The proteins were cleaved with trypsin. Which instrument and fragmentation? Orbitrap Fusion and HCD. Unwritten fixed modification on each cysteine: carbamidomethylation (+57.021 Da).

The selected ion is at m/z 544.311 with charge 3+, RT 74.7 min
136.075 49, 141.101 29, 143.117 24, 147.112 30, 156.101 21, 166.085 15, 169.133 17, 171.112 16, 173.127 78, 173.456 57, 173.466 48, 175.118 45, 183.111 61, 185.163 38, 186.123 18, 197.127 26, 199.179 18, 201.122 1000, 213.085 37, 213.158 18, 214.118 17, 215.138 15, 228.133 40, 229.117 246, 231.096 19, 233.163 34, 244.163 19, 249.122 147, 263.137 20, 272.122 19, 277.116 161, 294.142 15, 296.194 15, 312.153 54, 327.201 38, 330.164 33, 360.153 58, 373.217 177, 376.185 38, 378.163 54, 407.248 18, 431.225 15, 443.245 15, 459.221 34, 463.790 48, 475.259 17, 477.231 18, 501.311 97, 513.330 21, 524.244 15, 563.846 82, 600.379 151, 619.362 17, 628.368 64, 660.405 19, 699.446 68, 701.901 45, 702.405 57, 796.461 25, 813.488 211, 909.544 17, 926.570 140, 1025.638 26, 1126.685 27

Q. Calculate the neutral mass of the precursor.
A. The calculation (m/z − 1.00728) × 3 returns 1629.911 Da.

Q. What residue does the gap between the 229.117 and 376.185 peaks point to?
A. The residue mass of phenylalanine (F) is 147.068, which matches the gap of 147.068.

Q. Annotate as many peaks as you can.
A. 175.118 is y1; 185.163 is internal-VI-28; 186.123 is internal-NV-28; 201.122 is a2; 213.085 is internal-ET-18; 213.158 is internal-VI; 214.118 is internal-NV; 228.133 is internal-IN; 229.117 is b2; 231.096 is internal-ET; 249.122 is internal-FE-28; 277.116 is internal-FE; 312.153 is internal-ETV-18; 327.201 is internal-VIN; 330.164 is internal-ETV; 360.153 is internal-FET-18; 373.217 is y3; 376.185 is b3; 378.163 is internal-FET; 407.248 is y7(2+); 443.245 is internal-ETVI; 463.790 is y8(2+); 477.231 is internal-FETV; 501.311 is y4; 563.846 is y10(2+); 600.379 is y5; 619.362 is y11-18(2+); 628.368 is y11(2+); 699.446 is y6; 701.901 is y12(2+); 702.405 is y12(2+)+i; 796.461 is y7-17; 813.488 is y7; 909.544 is y8-17; 926.570 is y8; 1025.638 is y9; 1126.685 is y10

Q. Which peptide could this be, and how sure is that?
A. DLFETVINVVKPTR
Posterior probability: 99%

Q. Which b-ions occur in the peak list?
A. b2 and b3.

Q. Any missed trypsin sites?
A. No site was missed.

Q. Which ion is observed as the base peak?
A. m/z 201.122 is labelled a2, which refers to the first 2 residues (DL), charge 1+, minus CO.

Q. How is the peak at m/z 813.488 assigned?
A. The ion y7 accounts for m/z 813.488: the last 7 residues (NVVKPTR), charge 1+.